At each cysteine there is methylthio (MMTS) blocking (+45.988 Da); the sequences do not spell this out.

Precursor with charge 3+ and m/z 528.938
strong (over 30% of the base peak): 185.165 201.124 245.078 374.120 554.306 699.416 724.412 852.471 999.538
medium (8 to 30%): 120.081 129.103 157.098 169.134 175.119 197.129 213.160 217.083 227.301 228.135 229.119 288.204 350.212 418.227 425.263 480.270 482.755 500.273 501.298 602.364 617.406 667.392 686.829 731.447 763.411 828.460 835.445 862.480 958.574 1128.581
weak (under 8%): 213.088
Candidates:
#1 LVDEEFQGIEHLR [99%]
Mods: none
Calculated monoisotopic mass: 1583.7944 Da
Backbone bonds with an ion: 10 of 12
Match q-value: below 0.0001
Taxon: Arabidopsis thaliana
Observed mass: 1583.792 Da
Residues the ladder does not order: L1-V2, D3-E4
Peak assignments: 185.165 a2; 724.412 y6; 245.078 internal DE; 852.471 y7; 374.120 internal DEE; 999.538 y8; 554.306 y4; 217.083 internal DE-28; 120.081 imm F; 175.119 y1; 425.263 y3; 213.160 b2; 835.445 y7-17; 288.204 y2; 686.829 y11(2+); 667.392 y5; 418.227 y7-17(2+); 1128.581 y9; 500.273 y8(2+)

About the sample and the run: The sample was prepared from Arabidopsis thaliana. Experimental condition: strain: Col-0; material: seedlings, 7-day-old; extract: streptavidin pull-down of biotinylated proteins, on-bead trypsin digest. The proteins underwent trypsin digestion. Fragmentation was carried out by HCD, with Orbitrap Exploris 480 as the instrument.